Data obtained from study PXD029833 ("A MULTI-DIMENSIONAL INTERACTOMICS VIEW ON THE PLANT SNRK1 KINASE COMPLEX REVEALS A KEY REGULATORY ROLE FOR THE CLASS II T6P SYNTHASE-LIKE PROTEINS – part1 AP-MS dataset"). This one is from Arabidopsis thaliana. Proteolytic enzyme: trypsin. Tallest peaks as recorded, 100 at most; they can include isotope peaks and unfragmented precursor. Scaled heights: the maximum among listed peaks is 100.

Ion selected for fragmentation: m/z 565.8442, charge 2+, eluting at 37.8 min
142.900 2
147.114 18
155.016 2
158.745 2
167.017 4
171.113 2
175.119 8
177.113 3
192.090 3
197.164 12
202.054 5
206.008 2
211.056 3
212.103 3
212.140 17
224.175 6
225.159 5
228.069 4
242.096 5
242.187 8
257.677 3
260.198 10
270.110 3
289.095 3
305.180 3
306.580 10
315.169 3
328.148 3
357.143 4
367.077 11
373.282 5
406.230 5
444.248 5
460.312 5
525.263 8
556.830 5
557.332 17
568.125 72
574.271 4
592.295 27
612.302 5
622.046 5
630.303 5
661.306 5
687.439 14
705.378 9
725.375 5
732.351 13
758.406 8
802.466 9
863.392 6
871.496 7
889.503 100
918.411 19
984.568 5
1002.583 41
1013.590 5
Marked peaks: 147.114 [y1], 224.175 [b2-H2O], 225.159 [b2-NH3], 242.187 [b2], 260.198 [y2], 315.169 [internal-INS], 373.282 [y3], 444.248 [b4], 460.312 [y4], 556.830 [p-H2O^2], 557.332 [b5], 687.439 [y6], 758.406 [b7], 802.466 [y7], 871.496 [b8], 889.503 [y8], 984.568 [b9], 1002.583 [y9]
Call: KISDINSLLK (confidence 99%)
Theoretical neutral mass: 1129.6707 Da
Mass error: +2.8 ppm
Intensity explained: 46%
Cleavages seen: 9 of 9
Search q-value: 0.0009
Stretches of unproven order: none